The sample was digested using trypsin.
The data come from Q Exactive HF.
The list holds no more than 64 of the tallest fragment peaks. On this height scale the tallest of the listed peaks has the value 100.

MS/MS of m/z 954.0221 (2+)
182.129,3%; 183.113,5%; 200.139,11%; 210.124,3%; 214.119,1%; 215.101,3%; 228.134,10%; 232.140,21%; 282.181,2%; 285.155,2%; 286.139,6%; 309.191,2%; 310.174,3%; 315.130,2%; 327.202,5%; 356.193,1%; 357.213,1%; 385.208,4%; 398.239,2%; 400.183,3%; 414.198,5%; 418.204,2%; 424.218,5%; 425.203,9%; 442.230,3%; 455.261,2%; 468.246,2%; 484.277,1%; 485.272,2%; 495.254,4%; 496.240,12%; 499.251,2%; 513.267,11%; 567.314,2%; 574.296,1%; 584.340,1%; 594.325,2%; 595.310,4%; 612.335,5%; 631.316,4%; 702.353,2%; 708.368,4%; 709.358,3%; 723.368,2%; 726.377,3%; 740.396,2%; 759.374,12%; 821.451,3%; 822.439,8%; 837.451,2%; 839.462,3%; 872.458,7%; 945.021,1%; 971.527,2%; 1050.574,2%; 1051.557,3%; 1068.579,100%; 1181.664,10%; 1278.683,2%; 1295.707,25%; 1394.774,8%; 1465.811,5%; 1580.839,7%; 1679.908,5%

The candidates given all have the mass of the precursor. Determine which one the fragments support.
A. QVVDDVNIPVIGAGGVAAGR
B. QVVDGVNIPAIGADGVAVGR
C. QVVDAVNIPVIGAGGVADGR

QVVDAVNIPVIGAGGVADGR, listed as C. How many b and y ions does each candidate match? 7 for A, 8 for B and 22 for C.

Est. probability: 99%
Fragment ions: 200.139 = a2 | 210.124 = b2-H2O | 214.119 = int VN | 215.101 = int VD | 228.134 = b2 | 232.140 = y2 | 285.155 = int AVN | 286.139 = int VDA | 309.191 = b3-H2O | 310.174 = b3-NH3 | 327.202 = b3 | 385.208 = int VVDA | 398.239 = int AVNI | 400.183 = int DAVN | 418.204 = y4 | 424.218 = b4-H2O | 425.203 = b4-NH3 | 442.230 = b4 | 485.272 = a5 | 495.254 = b5-H2O | 496.240 = b5-NH3 | 513.267 = b5 | 574.296 = y6 | 584.340 = a6 | 594.325 = b6-H2O | 595.310 = b6-NH3 | 612.335 = b6 | 631.316 = y7 | 702.353 = y8 | 708.368 = b7-H2O | 709.358 = b7-NH3 | 726.377 = b7 | 759.374 = y9 | 821.451 = b8-H2O | 822.439 = b8-NH3 | 839.462 = b8 | 872.458 = y10 | 945.021 = prec-H2O^2+ | 971.527 = y11 | 1050.574 = y12-H2O | 1051.557 = y12-NH3 | 1068.579 = y12 | 1181.664 = y13 | 1278.683 = y14-NH3 | 1295.707 = y14 | 1394.774 = y15 | 1465.811 = y16 | 1580.839 = y17 | 1679.908 = y18